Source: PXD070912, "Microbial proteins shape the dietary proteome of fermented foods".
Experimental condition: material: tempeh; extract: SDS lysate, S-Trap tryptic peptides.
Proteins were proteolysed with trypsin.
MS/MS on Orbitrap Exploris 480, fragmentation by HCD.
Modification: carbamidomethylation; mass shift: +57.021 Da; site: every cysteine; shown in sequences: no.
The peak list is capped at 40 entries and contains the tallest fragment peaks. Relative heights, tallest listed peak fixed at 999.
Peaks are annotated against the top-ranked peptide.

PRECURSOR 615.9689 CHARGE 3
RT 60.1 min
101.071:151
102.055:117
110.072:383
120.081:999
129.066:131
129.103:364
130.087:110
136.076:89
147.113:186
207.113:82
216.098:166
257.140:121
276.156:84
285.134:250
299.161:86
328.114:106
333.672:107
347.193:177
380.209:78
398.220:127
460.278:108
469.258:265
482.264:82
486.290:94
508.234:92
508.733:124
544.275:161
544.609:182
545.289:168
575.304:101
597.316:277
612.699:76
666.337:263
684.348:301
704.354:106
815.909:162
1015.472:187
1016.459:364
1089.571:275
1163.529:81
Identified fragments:
y9: 1089.57
y9++: 545.29
y14++: 815.91
y14+++: 544.28
b2 +TN: 216.10
internal PDD: 328.11
immonium E: 102.06
immonium F: 120.08
y14+++ 13C: 544.61
Assignment: TNPDDLTPEEVNKFAR
Match confidence: possible